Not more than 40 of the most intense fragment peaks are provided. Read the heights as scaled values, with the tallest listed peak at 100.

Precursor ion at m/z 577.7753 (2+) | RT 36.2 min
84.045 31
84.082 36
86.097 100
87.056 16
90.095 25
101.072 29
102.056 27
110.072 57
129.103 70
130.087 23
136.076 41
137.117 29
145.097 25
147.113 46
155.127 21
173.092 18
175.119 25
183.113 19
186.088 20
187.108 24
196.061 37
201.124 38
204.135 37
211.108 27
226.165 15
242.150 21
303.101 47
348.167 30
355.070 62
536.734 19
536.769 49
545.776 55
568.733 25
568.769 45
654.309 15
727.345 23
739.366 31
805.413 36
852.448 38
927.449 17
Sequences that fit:
  [Acetyl]-EMIDEYKGK (prob. 0.85)
  anything else (prob. 0.15)
Monoisotopic mass: 1153.5325 Da
Bond coverage: 4 of 8
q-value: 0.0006
Measured neutral mass: 1153.536 Da
Order not shown by the fragments: E1-M2, D4-K7
Annotated peaks: 147.11 y1 | 204.14 y2 | 739.37 y6 | 852.45 y7 | 303.10 b2 | 129.10 y1-18 | 130.09 y1-17 | 187.11 y2-17 | 568.77 precursor-18^2 | 84.05 immonium E-18 | 84.08 immonium K-17 | 86.10 immonium L/I | 102.06 immonium E | 136.08 immonium Y

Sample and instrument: This sample is of Drosophila melanogaster origin. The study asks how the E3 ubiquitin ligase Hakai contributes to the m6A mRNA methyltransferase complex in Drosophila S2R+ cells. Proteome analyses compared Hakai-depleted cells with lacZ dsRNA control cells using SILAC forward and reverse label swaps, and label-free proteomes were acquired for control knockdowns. The sample: strain: S2R+; material: cells; silac mix: Hakai knockdown (heavy) vs lacZ control knockdown (light), forward. Digestion: trypsin. The peptide ions were fragmented by HCD; the mass spectrometer was Q Exactive Plus.